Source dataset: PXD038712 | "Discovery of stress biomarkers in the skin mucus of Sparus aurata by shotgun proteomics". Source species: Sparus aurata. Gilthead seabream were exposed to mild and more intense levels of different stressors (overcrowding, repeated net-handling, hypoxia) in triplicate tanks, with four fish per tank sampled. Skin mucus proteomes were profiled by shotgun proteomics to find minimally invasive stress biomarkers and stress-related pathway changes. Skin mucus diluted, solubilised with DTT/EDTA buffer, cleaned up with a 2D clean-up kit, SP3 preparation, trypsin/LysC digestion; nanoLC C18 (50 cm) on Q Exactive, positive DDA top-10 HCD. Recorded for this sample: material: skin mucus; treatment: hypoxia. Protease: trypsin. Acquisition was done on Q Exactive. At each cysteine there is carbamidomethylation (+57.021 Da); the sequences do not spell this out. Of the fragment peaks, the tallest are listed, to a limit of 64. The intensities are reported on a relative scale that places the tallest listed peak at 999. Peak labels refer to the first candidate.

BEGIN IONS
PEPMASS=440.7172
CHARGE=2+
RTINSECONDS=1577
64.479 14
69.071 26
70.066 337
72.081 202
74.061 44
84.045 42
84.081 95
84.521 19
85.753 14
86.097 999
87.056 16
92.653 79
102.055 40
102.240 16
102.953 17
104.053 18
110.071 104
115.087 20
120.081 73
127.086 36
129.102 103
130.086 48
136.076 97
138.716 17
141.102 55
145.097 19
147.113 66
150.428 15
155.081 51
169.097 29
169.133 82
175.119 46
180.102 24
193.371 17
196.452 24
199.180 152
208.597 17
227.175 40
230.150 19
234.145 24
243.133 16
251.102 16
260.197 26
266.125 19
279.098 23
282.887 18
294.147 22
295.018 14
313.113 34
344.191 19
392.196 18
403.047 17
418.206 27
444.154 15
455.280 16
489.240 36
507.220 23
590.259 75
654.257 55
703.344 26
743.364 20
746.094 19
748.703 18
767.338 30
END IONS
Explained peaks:
m/z 86.097: imm L/I
m/z 199.180: a(2)
m/z 129.102: y(1)-18
m/z 84.081: imm K-17
m/z 590.259: y(5)-64
m/z 147.113: y(1)
m/z 654.257: y(5)
m/z 130.086: y(1)-17
m/z 227.175: b(2)
m/z 489.240: b(4)
m/z 767.338: y(6)
m/z 703.344: y(6)-64
m/z 507.220: y(4)
m/z 392.196: y(3)
m/z 104.053: imm M
m/z 87.056: imm N
Best hit: ILM[Oxidation]DNMK
Assignment confidence: 98%
Modifications: oxidation on M3
Molecular formula: C36H65N9O12S2
Monoisotopic mass: 879.4194 Da
Precursor mass error: +0.5 ppm
Matched intensity: 48%
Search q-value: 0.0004
Observed mass: 879.420 Da